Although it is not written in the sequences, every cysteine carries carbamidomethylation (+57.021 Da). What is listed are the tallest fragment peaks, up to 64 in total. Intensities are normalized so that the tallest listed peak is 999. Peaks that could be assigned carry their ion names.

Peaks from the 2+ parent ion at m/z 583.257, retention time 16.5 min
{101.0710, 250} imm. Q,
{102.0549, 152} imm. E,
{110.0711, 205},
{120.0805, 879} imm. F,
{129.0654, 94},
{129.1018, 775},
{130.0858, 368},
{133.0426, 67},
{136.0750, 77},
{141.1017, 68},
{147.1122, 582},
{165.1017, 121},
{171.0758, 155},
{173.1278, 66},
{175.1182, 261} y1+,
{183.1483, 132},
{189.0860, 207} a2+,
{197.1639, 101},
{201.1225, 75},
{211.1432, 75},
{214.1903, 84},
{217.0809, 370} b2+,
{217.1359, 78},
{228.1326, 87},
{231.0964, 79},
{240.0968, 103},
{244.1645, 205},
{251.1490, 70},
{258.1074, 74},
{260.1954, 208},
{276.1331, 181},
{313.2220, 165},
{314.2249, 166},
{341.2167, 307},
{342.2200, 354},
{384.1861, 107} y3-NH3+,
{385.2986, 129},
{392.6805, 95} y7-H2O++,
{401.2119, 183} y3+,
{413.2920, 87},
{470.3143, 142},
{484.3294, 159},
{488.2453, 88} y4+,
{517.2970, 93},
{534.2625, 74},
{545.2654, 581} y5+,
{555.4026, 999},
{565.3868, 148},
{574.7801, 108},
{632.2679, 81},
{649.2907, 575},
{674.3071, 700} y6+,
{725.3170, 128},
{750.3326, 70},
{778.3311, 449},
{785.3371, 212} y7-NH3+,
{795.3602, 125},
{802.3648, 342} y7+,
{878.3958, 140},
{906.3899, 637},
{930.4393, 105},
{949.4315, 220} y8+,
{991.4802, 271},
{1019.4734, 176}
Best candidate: TDFQEGSPER (99%)
Mods: none | Elemental formula: C48H72N14O20 | Theoretical neutral mass: 1164.5047 Da | Explained intensity: 32% | Cleavages seen: 7 of 9 | From protein: Persulfide dioxygenase ETHE1, mitochondrial (LOC116287652, A0A6P8H1C3) | Order not shown by the fragments: T1-D2, P8-E9

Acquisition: Taxonomy: Actinia fragacea. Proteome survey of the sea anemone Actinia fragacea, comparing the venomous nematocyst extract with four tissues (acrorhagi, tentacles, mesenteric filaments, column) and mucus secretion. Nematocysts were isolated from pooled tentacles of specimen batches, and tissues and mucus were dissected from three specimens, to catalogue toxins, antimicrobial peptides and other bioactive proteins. The sample: extract: SDT buffer protein extract, trypsin digest. Proteins were proteolysed with trypsin. Run on Q Exactive HF, fragmented with HCD.